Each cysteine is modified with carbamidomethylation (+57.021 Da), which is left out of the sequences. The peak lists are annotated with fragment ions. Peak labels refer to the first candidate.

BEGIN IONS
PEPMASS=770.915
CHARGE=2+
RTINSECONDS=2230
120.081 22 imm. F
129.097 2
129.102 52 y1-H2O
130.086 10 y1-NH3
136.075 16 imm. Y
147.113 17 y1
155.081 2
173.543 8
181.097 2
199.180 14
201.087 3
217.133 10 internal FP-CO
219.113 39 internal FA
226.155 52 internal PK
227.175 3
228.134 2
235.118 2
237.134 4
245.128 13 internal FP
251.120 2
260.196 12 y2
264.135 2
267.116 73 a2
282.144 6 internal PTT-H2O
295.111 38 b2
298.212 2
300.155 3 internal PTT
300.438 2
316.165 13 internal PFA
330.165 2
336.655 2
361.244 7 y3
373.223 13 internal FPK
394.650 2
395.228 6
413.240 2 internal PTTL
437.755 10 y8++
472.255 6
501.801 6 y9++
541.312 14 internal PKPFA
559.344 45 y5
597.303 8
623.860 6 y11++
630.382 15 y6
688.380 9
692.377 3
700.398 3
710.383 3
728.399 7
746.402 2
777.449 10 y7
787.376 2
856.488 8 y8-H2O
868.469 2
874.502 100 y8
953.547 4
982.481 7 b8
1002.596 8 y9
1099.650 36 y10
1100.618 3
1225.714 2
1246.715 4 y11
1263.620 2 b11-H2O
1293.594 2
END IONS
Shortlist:
1. YMFPKPFAPTTLK | high, 99%
PTMs: none
Formula: C76H113N15O17S
Monoisotopic mass: 1539.8160 Da
Share of listed intensity explained: 85%
Measured neutral mass: 1539.815 Da
Order taken from the database: Y1-M2, P9-T10

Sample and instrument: The protein sample was treated with trypsin for digestion. The instrument used was Orbitrap Fusion.